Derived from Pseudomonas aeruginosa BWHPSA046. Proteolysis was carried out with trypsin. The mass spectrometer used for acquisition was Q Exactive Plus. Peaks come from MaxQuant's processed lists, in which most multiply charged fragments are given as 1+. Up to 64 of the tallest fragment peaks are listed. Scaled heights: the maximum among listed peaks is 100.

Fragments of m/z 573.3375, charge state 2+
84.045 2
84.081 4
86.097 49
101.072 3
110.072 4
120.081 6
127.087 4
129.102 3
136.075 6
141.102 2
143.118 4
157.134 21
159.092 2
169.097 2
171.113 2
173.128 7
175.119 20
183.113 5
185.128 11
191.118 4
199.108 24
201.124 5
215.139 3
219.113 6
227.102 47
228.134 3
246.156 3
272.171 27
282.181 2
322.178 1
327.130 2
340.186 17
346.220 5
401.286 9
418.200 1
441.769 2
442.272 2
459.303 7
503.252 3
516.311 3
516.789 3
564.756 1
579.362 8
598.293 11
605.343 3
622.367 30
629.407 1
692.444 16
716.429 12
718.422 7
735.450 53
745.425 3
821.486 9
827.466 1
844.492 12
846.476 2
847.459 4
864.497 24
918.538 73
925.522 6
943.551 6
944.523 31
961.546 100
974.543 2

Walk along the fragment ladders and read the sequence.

The precursor has m/z 573.3375 and charge 2+, which gives a neutral mass of 1144.660 Da.

y-ion series, C-terminus onward, starting at 19.018 (water plus a proton):
y1 175.119: +156.101 = R
y2 346.220: +171.101 = K(+43.01)
y3 459.303: +113.083 = L/I
y4 622.367: +163.064 = Y
y5 735.450: +113.083 = L/I
y6 864.497: +129.047 = E
y7 961.546: +97.049 = P
From the final y ion to the whole peptide (MH+): 184.12 = a gap that may be A + L/I (this step gives no order)

b ladder, read from the N-terminal end, beginning with a proton (1.007):
b2 185.128: +184.121 = a gap that may be A + L/I (this step gives no order)
b3 282.181: +97.053 = P

Result: <184.121>PELYLK(carb)R, incomplete where a mass is shown. Any L could be I.

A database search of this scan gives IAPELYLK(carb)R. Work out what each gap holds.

184.121 Da is IA, whose residues add up to 184.121.
Total: 1144.660 Da calculated, 1144.660 Da from the precursor.

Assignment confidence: fairly high, 90%
Assignments: y1 (175.119), y2 (346.220), y3 (459.303), y4 (622.367), y5 (735.450), y6 (864.497), y7 (961.546), b2 (185.128), b3 (282.181), y4-NH3 (605.343), y5-NH3 (718.422), y6-H2O (846.476), y6-NH3 (847.459), y7-NH3 (944.523), a2 (157.134), int. AP-CO (141.102), int. AP (169.097), int. PE-CO (199.108), int. PE (227.102), int. PEL-H2O (322.178), int. PEL (340.186), int. PELY (503.252), E-H2O immonium (84.045), L/I immonium (86.097), Y immonium (136.075)